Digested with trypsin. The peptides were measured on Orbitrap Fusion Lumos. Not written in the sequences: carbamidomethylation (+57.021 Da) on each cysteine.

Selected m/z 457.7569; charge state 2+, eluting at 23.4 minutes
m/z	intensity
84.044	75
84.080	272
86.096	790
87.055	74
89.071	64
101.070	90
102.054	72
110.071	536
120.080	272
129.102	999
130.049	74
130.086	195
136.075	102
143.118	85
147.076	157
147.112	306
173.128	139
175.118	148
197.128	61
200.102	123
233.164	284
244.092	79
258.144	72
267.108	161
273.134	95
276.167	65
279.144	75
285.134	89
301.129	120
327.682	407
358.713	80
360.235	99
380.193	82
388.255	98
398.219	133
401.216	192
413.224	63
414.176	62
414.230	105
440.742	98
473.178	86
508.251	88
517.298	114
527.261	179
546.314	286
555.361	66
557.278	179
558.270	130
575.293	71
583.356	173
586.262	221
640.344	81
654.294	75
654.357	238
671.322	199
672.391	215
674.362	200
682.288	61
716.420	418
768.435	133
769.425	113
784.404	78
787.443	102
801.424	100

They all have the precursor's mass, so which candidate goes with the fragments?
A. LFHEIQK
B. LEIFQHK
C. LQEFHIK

A

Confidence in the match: 99%
Fragment assignments: 84.044: imm E-18, 84.080: imm K-17, 86.096: imm L/I, 101.070: imm Q, 102.054: imm E, 110.071: imm H, 120.080: imm F, 129.102: y1-18, 130.086: y1-17, 147.112: y1, 233.164: a2, 258.144: y2-17, 327.682: y5^2, 380.193: internal HEI, 388.255: y3, 398.219: b3, 401.216: y6^2, 414.176: internal FHE, 508.251: internal HEIQ, 517.298: y4, 527.261: b4, 640.344: b5, 654.357: y5, 784.404: y6-17, 801.424: y6
Further peaks fit a co-eluting peptide: HYDGLLNSGHTR (3+, m/z 457.22): 175.118: y1, 276.167: y2, 301.129: b2, 413.224: y3, 473.178: b4, 557.278: y5, 586.262: b5, 671.322: y6